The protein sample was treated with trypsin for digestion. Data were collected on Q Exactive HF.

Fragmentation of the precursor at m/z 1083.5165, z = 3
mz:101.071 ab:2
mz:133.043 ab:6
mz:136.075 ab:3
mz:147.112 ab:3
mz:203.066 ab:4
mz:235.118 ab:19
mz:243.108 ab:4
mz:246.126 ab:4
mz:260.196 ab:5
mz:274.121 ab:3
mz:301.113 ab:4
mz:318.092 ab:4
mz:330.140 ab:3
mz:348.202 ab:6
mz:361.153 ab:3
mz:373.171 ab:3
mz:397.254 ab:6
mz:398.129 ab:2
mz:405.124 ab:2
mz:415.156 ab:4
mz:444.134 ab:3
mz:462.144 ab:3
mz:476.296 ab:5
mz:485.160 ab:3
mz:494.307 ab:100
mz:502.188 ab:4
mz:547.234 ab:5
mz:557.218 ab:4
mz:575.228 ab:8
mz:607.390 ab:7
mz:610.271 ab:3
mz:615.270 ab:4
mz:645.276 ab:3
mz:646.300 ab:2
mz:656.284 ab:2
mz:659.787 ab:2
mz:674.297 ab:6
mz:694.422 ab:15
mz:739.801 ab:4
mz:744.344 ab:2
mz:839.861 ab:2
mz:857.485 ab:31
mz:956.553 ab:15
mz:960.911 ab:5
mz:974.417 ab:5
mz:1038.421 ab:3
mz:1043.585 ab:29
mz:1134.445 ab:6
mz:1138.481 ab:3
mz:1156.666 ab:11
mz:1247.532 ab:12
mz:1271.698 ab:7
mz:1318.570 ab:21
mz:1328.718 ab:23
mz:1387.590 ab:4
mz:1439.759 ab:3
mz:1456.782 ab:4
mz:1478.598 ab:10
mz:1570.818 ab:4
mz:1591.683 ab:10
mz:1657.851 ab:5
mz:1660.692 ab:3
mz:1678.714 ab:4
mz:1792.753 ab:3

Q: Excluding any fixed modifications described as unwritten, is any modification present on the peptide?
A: Yes, this peptide has carbamidomethylation on C10 and carbamidomethylation on C13.

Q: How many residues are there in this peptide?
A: 29 residues long.

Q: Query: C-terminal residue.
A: The residue is lysine (K).

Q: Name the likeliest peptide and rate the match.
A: SDDSGLVYHC[+57.0215]LAC[+57.0215]LSNQGDLSVYSIPHLK (near certain)

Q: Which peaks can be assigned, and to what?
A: y1 at 147.112 | y2 at 260.196 | y3 at 397.254 | y4 at 494.307 | y5 at 607.390 | y6 at 694.422 | y7 at 857.485 | y8 at 956.553 | y9 at 1043.585 | y10 at 1156.666 | y11 at 1271.698 | y12 at 1328.718 | y13 at 1456.782 | y14 at 1570.818 | y15 at 1657.851 | b2 at 203.066 | b3 at 318.092 | b4 at 405.124 | b5 at 462.144 | b6 at 575.228 | b7 at 674.297 | b9 at 974.417 | b10 at 1134.445 | b11 at 1247.532 | b12 at 1318.570 | b12^2 at 659.787 | b13 at 1478.598 | b13^2 at 739.801 | b14 at 1591.683 | b15 at 1678.714 | b15^2 at 839.861 | b16 at 1792.753 | b17^2 at 960.911 | y4-H2O at 476.296 | y13-NH3 at 1439.759 | b5-H2O at 444.134 | b6-H2O at 557.218 | b7-H2O at 656.284 | b11-H2O^2 at 615.270 | b15-H2O at 1660.692 | b19-NH3^2 at 1038.421 | b21-NH3^2 at 1138.481 | a6 at 547.234 | a7 at 646.300 | int(PH) at 235.118 | int(NQ) at 243.108 | int(C[+57.0215]L-CO) at 246.126 | int(C[+57.0215]L) at 274.121 | int(QGD) at 301.113 | int(SNQ) at 330.140 | int(IPH) at 348.202 | int(C[+57.0215]LS) at 361.153 | int(DSGL) at 373.171 | int(NQGD) at 415.156 | imm Q at 101.071 | imm C(cam) at 133.043 | imm Y at 136.075

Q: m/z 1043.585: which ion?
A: You are looking at y9 at m/z 1043.585, which corresponds to the last 9 residues (SVYSIPHLK), charge 1+.

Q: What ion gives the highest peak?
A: m/z 494.307 is assigned as y4, that is, the last 4 residues (PHLK), charge 1+.

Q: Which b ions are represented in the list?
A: b2, b3, b4, b5, b6, b7, b9, b10, b11, b12, b13, b14, b15, b16 and b17.